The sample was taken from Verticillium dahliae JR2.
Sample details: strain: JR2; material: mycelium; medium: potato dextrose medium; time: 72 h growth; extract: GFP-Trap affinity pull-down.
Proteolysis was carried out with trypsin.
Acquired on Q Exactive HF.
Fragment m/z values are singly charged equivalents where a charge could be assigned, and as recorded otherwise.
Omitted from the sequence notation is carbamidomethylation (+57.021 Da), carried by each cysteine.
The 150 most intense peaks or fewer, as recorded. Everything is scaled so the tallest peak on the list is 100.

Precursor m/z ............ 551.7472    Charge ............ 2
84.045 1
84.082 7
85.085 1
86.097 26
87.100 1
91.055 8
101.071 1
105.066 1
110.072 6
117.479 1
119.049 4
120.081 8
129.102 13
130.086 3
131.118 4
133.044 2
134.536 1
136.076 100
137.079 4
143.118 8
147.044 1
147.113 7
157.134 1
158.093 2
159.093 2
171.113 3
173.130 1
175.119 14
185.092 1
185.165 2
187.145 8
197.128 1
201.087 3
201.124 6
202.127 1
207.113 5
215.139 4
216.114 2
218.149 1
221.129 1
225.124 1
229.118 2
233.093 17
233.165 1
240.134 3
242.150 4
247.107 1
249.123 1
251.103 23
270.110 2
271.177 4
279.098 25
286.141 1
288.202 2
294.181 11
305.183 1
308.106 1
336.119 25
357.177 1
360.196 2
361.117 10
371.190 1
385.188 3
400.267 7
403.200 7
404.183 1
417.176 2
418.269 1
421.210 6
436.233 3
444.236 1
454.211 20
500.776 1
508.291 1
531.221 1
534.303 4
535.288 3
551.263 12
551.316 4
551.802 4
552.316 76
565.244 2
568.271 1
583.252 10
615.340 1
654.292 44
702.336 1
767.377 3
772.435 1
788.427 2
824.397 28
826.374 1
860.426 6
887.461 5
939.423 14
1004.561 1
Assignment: YDGIAECFK (99%)
Modifications: only the fixed ones | Cleavages seen: 8 of 8 | Organism: Verticillium dahliae | Measured neutral mass: 1101.480 Da | Order not fixed by the main ion series: none
Labelled peaks: 147.113 y1, 294.181 y2, 454.211 y3, 583.252 y4, 654.292 y5, 767.377 y6, 824.397 y7, 939.423 y8, 279.098 b2, 336.119 b3, 129.102 y1-H2O, 130.086 y1-NH3, 565.244 y4-H2O, 251.103 a2, 143.118 int GI-CO, 171.113 int GI, 201.087 int AE, 242.150 int GIA, 286.141 int DGI, 308.106 int CF, 357.177 int DGIA, 361.117 int AEC, 371.190 int GIAE, 84.045 Imm-E-H2O, 84.082 Imm-K-NH3, 86.097 Imm-L/I, 120.081 Imm-F, 133.044 Imm-C(cam), 136.076 Imm-Y, 85.085 Imm-K-NH3 iso1, 87.100 Imm-L/I iso1, 137.079 Imm-Y iso1